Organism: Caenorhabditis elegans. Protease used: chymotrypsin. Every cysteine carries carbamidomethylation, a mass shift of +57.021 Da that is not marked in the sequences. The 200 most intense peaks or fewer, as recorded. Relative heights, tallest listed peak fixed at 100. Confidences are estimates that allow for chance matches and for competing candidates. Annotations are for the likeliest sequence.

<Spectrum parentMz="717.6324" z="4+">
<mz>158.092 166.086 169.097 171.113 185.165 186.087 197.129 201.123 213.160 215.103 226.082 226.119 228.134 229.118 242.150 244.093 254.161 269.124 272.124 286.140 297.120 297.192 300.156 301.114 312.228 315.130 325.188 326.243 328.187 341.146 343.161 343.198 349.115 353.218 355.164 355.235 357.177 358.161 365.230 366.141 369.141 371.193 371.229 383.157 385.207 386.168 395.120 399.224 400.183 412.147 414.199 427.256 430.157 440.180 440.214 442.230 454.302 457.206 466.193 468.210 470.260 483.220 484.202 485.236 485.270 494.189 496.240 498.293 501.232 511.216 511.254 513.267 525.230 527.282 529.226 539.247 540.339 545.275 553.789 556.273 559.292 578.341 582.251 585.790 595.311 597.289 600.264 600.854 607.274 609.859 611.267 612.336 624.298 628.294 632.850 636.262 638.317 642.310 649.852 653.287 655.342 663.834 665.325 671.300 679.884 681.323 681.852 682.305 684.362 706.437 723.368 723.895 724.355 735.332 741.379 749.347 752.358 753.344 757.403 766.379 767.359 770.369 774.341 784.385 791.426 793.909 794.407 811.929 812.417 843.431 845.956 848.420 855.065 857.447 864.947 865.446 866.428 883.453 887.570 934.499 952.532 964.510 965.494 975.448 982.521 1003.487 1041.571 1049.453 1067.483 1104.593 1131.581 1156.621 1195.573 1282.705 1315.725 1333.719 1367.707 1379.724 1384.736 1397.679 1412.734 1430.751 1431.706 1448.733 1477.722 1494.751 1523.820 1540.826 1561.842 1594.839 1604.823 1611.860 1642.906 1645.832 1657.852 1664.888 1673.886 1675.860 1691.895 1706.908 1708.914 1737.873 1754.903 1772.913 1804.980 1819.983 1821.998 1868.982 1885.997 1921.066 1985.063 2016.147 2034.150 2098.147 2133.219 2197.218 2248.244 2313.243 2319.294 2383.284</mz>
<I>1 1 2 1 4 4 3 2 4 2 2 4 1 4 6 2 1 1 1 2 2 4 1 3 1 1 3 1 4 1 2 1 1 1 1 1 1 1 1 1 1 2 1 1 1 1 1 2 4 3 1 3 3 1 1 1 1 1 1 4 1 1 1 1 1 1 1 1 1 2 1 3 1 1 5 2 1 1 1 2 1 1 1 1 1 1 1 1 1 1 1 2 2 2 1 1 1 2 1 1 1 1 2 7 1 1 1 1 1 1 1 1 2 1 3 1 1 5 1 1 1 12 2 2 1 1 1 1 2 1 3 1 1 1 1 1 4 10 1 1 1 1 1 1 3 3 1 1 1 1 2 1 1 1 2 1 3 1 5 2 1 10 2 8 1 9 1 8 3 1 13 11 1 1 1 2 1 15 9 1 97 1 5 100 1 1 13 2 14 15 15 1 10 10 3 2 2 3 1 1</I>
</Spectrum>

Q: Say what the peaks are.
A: 166.086 (y1); 665.325 (y5); 766.379 (y6); 457.206 (y7++); 1067.483 (y9); 1195.573 (y10); 1448.733 (y12); 1604.823 (y14); 1675.860 (y15); 559.292 (y15+++); 1772.913 (y16); 1885.997 (y17); 1985.063 (y18); 2098.147 (y19); 2197.218 (y20); 1156.621 (y21++); 2383.284 (y22); 242.150 (b3); 371.193 (b4); 485.236 (b5); 556.273 (b6); 671.300 (b7); 770.369 (b8); 883.453 (b9); 982.521 (b10); 749.347 (y6-NH3); 1003.487 (y9-CH4SO); 1131.581 (y10-CH4SO); 1384.736 (y12-CH4SO); 1431.706 (y12-NH3); 1540.826 (y14-CH4SO); 793.909 (y14-H2O++); 794.407 (y14-NH3++); 1611.860 (y15-CH4SO); 1657.852 (y15-H2O); 1708.914 (y16-CH4SO); 1754.903 (y16-H2O); 1821.998 (y17-CH4SO); 1868.982 (y17-NH3); 934.499 (y17-H2O++); 1921.066 (y18-CH4SO); 2034.150 (y19-CH4SO); 2133.219 (y20-CH4SO); 2248.244 (y21-CH4SO); 2319.294 (y22-CH4SO); 468.210 (b5-NH3); 539.247 (b6-NH3); 653.287 (b7-H2O); 752.358 (b8-H2O); 753.344 (b8-NH3); 865.446 (b9-H2O); 866.428 (b9-NH3); 964.510 (b10-H2O); 965.494 (b10-NH3); 343.198 (a4); 158.092 (internal-NA-CO); 169.097 (internal-PA); 171.113 (internal-AV); 185.165 (internal-VI-CO); 186.087 (internal-NA); 197.129 (internal-VP); 201.123 (internal-VE-CO); 213.160 (internal-VI); 215.103 (internal-DV); 226.082 (internal-EN-H2O); 226.119 (internal-PAG); 228.134 (internal-AGV); 229.118 (internal-VE); 244.093 (internal-EN); 254.161 (internal-PR); 286.140 (internal-ADV); 297.120 (internal-ENA-H2O); 300.156 (internal-AVE); 301.114 (internal-NAD); 312.228 (internal-VIV); 315.130 (internal-ENA); 325.188 (internal-PAGV); 326.243 (internal-IVI); 328.187 (internal-DVI); 343.161 (internal-VEN); 399.224 (internal-ADVI); 400.183 (internal-NADV); 414.199 (internal-AVEN); 427.256 (internal-DVIV); 430.157 (internal-ENAD); 578.341 (internal-PAGVPR)

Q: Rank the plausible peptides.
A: AAVENADVIVIPAGVPRKPGM(ox)TRDDLF
Conf.: confident

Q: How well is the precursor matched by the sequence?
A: That is an error of -0.2 ppm, since the calculated m/z is 717.6326.